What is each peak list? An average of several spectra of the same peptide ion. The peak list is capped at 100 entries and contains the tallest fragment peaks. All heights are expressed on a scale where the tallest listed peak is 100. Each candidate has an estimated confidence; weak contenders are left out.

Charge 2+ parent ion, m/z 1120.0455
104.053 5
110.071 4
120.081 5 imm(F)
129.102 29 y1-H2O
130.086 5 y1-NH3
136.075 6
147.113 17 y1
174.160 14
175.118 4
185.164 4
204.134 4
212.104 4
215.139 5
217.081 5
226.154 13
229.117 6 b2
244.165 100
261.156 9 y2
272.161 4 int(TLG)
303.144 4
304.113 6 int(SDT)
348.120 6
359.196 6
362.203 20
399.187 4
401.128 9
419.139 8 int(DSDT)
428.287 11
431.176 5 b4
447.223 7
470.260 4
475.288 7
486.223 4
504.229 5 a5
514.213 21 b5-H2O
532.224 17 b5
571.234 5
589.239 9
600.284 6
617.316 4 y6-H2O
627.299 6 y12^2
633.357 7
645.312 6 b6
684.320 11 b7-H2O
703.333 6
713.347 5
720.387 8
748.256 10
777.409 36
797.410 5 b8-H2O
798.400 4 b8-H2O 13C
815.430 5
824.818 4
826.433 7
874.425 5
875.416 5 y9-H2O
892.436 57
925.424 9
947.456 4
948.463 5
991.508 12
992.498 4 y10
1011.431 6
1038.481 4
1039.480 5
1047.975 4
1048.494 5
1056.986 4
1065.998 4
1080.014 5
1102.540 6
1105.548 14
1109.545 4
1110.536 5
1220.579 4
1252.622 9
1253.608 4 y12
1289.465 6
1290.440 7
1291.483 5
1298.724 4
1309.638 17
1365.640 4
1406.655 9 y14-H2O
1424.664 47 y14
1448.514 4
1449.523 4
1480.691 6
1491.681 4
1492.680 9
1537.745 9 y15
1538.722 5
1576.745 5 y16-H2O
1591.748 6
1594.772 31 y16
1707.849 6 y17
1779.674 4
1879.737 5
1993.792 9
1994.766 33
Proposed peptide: IDSDTLGLNGFNVNGSGTI(+31.99)ANK, 90%
Modified residues: dioxidation on I19 | Molecular formula: C93H151N27O37 | Calculated monoisotopic mass: 2238.0764 Da | Matched intensity: 31% | Backbone bonds with an ion: 10 of 21 | Stretches of unproven order: I1-D2, S3-D4, N9-G10, F11-N12, V13-A20

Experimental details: Sample: Escherichia coli. Fragmentation method: HCD.